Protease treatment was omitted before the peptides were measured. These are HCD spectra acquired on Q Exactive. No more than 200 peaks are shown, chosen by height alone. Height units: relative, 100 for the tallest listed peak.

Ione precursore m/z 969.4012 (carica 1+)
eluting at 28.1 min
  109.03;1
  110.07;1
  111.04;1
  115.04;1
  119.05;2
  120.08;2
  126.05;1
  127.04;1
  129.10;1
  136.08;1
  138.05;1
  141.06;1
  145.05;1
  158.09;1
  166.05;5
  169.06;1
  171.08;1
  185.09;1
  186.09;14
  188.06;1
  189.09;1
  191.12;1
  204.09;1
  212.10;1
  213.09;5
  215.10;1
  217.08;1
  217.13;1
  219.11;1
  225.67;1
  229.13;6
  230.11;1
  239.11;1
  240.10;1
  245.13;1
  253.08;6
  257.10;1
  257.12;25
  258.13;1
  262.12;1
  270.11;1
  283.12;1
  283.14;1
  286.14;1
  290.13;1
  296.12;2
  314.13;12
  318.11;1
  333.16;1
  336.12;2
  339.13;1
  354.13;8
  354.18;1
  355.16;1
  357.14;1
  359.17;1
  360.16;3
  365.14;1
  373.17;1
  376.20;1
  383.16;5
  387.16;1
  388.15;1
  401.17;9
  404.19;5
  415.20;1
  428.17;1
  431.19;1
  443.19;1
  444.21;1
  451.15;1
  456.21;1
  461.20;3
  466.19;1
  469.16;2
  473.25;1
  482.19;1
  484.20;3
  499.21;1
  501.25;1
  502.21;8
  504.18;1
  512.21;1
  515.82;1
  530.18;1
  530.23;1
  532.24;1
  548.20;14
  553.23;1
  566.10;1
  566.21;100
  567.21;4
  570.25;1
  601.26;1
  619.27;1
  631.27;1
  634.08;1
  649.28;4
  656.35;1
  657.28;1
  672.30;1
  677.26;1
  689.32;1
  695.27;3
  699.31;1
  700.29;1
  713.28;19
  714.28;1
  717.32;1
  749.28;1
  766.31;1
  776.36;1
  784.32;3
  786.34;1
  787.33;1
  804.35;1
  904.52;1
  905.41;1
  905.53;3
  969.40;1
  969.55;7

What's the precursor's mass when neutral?
First m/z − 1.00728, then × 1: 968.394 Da.

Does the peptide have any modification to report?
Yes; oxidation on M9.

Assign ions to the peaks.
mz,ion
166.05,y1
253.08,y2
354.13,y3
469.16,y4
566.21,y5
713.28,y6
784.32,y7
186.09,b2
257.12,b3
404.19,b4
501.25,b5
717.32,b7
804.35,b8
189.09,y2-64
290.13,y3-64
336.12,y3-18
451.15,y4-18
502.21,y5-64
548.20,y5-18
649.28,y6-64
695.27,y6-18
766.31,y7-18
387.16,b4-17
699.31,b7-18
700.29,b7-17
786.34,b8-18
787.33,b8-17
158.09,a2
229.13,a3
376.20,a4
473.25,a5
689.32,a7
776.36,a8
969.40,p
185.09,internal-PD-28
191.12,internal-AF-28
213.09,internal-PD
217.08,internal-DT
217.13,internal-FP-28
219.11,internal-AF
245.13,internal-FP
296.12,internal-PDT-18
314.13,internal-PDT
360.16,internal-FPD
401.17,internal-PDTS
431.19,internal-AFPD
461.20,internal-FPDT
120.08,imm. F
258.13,b3 M+1
567.21,y5 M+1
714.28,y6 M+1

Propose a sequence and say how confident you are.
NAAFPDTSM(+15.99)
Match confidence: 99%

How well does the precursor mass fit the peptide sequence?
Taking 969.3982 as the calculated m/z, the error equals +3.1 ppm.

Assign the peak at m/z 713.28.
The peak at m/z 713.28 is y6: the last 6 residues (FPDTSM), charge 1+.

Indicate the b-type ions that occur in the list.
b2, b3, b4, b5, b7 and b8.